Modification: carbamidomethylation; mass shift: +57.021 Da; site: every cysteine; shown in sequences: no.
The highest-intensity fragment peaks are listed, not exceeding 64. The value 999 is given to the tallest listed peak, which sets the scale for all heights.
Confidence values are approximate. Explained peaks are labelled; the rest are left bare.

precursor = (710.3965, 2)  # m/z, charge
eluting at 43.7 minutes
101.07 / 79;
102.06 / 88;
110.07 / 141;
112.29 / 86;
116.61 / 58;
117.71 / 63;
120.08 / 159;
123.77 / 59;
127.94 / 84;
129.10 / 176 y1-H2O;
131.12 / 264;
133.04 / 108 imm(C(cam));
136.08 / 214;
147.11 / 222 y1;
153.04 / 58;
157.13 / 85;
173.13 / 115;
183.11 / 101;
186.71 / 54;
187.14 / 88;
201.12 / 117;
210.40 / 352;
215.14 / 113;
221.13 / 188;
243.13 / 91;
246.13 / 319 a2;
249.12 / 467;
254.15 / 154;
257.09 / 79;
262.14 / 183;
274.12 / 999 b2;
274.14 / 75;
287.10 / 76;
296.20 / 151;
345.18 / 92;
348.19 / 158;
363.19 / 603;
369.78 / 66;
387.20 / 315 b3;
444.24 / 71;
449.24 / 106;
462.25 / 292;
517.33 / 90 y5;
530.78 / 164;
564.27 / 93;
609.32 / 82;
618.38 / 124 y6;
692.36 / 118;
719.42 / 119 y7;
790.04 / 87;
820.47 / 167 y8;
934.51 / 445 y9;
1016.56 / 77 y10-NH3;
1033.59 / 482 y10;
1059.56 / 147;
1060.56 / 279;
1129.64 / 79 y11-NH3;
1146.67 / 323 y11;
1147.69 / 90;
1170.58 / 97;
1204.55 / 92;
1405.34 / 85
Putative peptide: ICIVNTTTGTLVK
Confidence: very weak
Other candidates: ICIVNTTTGTIVK (very weak); LCIVNTTTGTLVK (very weak)
Precursor neutral mass: 1418.778 Da

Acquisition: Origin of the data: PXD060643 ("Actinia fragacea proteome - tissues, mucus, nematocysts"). Sample organism: Actinia fragacea. Conditions of this sample: extract: SDT buffer protein extract, trypsin digest. Digest: trypsin. Tandem mass spectra were obtained on Q Exactive HF.